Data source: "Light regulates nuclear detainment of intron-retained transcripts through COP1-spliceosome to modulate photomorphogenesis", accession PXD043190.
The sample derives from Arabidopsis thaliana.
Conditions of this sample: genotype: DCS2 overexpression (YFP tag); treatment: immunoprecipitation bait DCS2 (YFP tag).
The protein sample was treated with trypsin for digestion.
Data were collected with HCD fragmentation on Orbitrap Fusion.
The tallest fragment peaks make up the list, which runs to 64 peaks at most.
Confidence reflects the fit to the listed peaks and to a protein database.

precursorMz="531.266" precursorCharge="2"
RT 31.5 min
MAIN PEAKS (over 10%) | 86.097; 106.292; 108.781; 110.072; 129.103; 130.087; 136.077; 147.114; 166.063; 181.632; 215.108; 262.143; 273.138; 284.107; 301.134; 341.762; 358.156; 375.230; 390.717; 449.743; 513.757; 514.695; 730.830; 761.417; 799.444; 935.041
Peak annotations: y1 = 147.114, y2 = 262.143, y3 = 375.230, y7 = 761.417, y8++ = 449.743, b2 = 301.134, b3 = 358.156, y1-H2O = 129.103, y1-NH3 = 130.087, a2 = 273.138, L/I immonium = 86.097, H immonium = 110.072, Y immonium = 136.077
ID: YHGLTDIDK
Estimated confidence: 0.99
Alternative assignments: -
Cleavages seen: 6 of 8; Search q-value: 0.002